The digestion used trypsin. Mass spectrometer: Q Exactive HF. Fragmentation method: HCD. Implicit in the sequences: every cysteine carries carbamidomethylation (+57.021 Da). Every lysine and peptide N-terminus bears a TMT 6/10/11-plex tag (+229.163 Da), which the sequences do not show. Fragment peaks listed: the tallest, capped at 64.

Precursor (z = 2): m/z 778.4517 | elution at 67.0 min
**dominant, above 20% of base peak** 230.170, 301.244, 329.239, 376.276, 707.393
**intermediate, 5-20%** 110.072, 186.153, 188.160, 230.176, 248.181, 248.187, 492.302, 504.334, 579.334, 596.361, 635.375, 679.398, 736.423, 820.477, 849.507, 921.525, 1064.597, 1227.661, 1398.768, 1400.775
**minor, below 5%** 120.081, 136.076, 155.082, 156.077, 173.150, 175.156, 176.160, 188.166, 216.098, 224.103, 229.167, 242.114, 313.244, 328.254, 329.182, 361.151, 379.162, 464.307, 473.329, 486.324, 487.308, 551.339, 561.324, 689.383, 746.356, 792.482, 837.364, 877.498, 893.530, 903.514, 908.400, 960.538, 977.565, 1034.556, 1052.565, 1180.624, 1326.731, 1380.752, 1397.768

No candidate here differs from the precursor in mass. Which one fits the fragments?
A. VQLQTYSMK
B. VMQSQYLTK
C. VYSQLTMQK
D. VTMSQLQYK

Chosen: C (VYSQLTMQK).

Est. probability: 0.99
Ion assignments: y1 = 376.276; y2 = 504.334; y3 = 635.375; y4 = 736.423; y5 = 849.507; y6 = 977.565; y7 = 1064.597; y8 = 1227.661; b1 = 329.239; b2 = 492.302; b3 = 579.334; b4 = 707.393; b5 = 820.477; b6 = 921.525; b7 = 1052.565; b8 = 1180.624; y2-H2O = 486.324; y2-NH3 = 487.308; y6-NH3 = 960.538; b3-H2O = 561.324; b4-H2O = 689.383; b6-H2O = 903.514; b7-H2O = 1034.556; a1 = 301.244; a2 = 464.307; a3 = 551.339; a4 = 679.398; a5 = 792.482; a6 = 893.530; int. SQ = 216.098; int. SQL = 329.182; int. YSQ-H2O = 361.151; int. YSQ = 379.162; imm(Y) = 136.076; whole tag = 230.170